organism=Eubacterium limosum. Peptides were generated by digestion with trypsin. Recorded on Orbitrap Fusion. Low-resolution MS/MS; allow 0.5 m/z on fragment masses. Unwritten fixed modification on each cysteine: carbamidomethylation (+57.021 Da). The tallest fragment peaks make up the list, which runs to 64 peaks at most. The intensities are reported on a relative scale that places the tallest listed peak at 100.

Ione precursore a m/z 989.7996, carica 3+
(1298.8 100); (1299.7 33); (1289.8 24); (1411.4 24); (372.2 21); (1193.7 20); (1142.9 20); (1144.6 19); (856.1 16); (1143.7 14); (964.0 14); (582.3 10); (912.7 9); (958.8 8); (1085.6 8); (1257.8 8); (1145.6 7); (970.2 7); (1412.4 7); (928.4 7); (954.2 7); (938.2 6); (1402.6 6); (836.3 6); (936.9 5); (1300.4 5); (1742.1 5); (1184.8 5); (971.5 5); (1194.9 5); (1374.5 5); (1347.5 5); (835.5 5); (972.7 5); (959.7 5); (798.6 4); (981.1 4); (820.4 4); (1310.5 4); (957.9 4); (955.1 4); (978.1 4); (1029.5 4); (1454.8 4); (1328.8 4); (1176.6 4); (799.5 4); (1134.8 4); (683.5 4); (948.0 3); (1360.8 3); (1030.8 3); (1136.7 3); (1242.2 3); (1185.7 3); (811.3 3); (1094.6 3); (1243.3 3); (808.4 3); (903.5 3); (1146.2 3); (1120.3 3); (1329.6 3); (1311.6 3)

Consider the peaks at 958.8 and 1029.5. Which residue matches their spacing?
Here the gap is 70.7, a match for alanine (A) with its residue mass of 71.0.

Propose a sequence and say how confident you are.
YNHTFDYTEVLAGGAAIDACDTPLPQK (prob. 99%)

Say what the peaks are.
b24++: 1298.8
b24-H2O++: 1289.8
b26++: 1411.4
y3+: 372.2
b22++: 1193.7
b21++: 1142.9
y10+: 1144.6
b16++: 856.1
y19++: 964.0
y5+: 582.3
b17++: 912.7
y8+: 958.8
b20++: 1085.6
y11+: 1257.8
y10+ isotope: 1145.6
b18++: 970.2
y8+ isotope: 959.7
y7+: 798.6
b15++: 820.4
y9+: 1029.5
b12+: 1454.8
y12+: 1328.8
y6+: 683.5
b23++: 1242.2
y12+ isotope: 1329.6

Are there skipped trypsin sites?
None.

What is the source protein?
3-isopropylmalate dehydrogenase (leuB, A0AAC9QY65), residues 32 to 58.